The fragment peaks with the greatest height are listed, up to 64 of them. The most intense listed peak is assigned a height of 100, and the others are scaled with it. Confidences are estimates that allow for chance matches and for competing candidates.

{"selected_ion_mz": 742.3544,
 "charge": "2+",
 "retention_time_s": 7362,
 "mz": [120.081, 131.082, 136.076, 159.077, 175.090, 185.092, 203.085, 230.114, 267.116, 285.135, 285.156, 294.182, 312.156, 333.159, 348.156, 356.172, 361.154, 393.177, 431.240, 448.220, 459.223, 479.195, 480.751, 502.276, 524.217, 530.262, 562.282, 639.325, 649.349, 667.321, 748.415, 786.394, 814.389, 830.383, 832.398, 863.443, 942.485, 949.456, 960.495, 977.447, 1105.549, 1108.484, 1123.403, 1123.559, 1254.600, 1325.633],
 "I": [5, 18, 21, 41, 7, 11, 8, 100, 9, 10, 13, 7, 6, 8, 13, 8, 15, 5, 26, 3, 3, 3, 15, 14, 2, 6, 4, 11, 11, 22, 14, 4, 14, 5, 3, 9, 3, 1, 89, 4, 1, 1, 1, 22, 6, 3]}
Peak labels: y_6 = 748.415, y_7(2+) +L = 431.240, y_9 +M[Oxidation]D = 1123.559, y_9(2+) = 562.282, y_10 +M = 1254.600, b_2 +TQ = 230.114, b_3 +M = 361.154, y_9-18 = 1105.549, a_3 = 333.159
Candidate peptides:
  TQMM[Oxidation]DLELAM[Oxidation]LR 85%
  something else 15%
Mods: oxidation on M4 and oxidation on M10; Elemental formula: C60H106N16O21S3; Monoisotopic mass: 1482.6881 Da; Mass error: +4.2 ppm; Cleavages seen: 4 of 11; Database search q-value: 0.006; Source protein: Protein ITPRID2 (ITPRID2, P28290); Protein positions: 973-984; Organism: Homo sapiens; Precursor neutral mass: 1482.694 Da; Order not fixed by the main ion series: T1-Q2, M4-D5, E7-R12

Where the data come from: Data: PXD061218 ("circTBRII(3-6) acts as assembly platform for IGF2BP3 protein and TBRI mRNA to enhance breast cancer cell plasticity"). This sample is of Homo sapiens origin. Sample details: strain: MDA-MB-231; material: cell lysate; extract: RNA pull-down with biotinylated antisense probe, on-bead tryptic digest. The protease here was trypsin. Fragment spectra were generated by HCD and measured on Orbitrap Exploris 480.